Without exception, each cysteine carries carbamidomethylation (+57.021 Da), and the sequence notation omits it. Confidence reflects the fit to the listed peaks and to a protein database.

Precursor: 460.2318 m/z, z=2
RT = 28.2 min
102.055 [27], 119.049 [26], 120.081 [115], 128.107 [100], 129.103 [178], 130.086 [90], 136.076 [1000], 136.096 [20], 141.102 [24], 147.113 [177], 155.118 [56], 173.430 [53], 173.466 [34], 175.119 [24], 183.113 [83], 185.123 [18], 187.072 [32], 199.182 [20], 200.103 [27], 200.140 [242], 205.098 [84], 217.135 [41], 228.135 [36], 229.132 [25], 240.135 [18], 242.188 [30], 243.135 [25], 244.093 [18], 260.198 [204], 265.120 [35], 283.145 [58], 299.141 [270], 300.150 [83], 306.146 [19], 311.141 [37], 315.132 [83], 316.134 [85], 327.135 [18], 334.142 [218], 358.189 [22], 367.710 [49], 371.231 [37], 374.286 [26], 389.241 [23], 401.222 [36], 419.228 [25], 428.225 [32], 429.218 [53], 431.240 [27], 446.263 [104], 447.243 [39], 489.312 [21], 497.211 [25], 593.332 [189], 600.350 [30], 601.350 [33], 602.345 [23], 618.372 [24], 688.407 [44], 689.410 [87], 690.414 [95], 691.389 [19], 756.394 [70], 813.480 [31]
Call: YYFGELK, high, 99%
Chemical formula: C46H62N8O12
Mass error: +0.4 ppm
Intensity explained: 61%
Cleavages seen: 6 of 6
Species: Fusobacterium nucleatum
Residues whose order the peaks leave open: none
Fragment annotation:
102.055 → Imm-E
120.081 → Imm-F
129.103 → y1-H2O
130.086 → y1-NH3
136.076 → Imm-Y
147.113 → y1
187.072 → int(GE)
205.098 → int(FG)
242.188 → y2-H2O
243.135 → int(EL)
260.198 → y2
283.145 → int(YF-CO)
299.141 → a2
311.141 → int(YF)
327.135 → b2
334.142 → int(FGE)
371.231 → y3-H2O
389.241 → y3
446.263 → y4
593.332 → y5
756.394 → y6

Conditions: The sample under study is from Fusobacterium nucleatum subsp. nucleatum ATCC 23726. Sample conditions: strain: ATCC 23726. Proteins were subjected to digestion with trypsin. The fragmentation method was HCD, and the measurements were made on Orbitrap Fusion.